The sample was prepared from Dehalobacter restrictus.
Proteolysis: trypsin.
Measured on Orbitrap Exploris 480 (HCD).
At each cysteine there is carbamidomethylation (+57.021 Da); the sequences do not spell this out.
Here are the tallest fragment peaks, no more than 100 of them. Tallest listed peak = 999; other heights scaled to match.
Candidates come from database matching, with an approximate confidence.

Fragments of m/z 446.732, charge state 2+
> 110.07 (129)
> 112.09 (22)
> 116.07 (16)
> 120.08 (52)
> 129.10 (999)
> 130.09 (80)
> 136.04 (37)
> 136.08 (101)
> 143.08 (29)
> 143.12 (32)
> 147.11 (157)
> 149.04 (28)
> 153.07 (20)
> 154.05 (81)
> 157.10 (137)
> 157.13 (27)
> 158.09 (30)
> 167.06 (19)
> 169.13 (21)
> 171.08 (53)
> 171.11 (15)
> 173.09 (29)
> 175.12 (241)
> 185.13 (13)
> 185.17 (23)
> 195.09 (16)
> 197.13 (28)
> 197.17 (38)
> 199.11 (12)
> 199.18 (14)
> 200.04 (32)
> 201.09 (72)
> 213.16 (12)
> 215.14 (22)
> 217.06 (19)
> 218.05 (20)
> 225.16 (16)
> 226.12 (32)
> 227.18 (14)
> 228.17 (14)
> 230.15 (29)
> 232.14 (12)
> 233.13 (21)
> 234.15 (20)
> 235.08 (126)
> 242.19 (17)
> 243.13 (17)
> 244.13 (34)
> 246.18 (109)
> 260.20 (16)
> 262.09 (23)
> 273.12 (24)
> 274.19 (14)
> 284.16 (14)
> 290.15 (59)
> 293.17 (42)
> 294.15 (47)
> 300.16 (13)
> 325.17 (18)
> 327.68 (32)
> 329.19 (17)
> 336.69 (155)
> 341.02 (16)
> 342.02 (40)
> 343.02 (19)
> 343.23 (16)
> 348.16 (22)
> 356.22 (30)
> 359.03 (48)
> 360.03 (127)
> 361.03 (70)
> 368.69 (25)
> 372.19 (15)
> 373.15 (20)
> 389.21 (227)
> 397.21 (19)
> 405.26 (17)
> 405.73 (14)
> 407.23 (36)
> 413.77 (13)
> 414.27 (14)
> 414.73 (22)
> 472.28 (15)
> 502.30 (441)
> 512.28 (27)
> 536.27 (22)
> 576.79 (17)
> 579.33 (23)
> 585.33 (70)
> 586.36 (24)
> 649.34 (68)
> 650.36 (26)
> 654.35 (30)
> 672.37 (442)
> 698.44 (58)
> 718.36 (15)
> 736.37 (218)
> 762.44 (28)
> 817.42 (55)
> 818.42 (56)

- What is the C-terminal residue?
  R, that is, arginine.

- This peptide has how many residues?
  Length: 8 residues.

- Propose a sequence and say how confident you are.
  GVSM[Oxidation]IVDR [near certain, 99%]

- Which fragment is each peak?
  a2 at 129.10, y6-CH4SO at 672.37, y4 at 502.30, y1 at 175.12, y3 at 389.21, y6 at 736.37, y6-CH4SO(2+) at 336.69, b2 at 157.10, internal SM[Oxidation] at 235.08, y5 at 649.34, y2 at 290.15, y7-H2O M+1 at 818.42, y7-H2O at 817.42, y5-CH4SO(2+) at 293.17, b3 at 244.13, b3-H2O at 226.12, y1-NH3 at 158.09, y6(2+) at 368.69, y2-NH3 at 273.12, internal IV-CO at 185.17, parent-CH4SO(2+) at 414.73, internal SM[Oxidation]I at 348.16, imm(R-NH3) at 112.09, b4-H2O at 373.15, internal SM[Oxidation]-H2O at 217.06, y5(2+) at 325.17, y3-NH3 at 372.19, internal IV at 213.16

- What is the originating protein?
  Elongation factor G (fusA, A0A857DG05), residues 147 to 154.

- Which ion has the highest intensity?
  That's a2 at m/z 129.10, in other words the first 2 residues (GV), charge 1+, minus CO.

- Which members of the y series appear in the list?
  y1, y2, y3, y4, y5 and y6.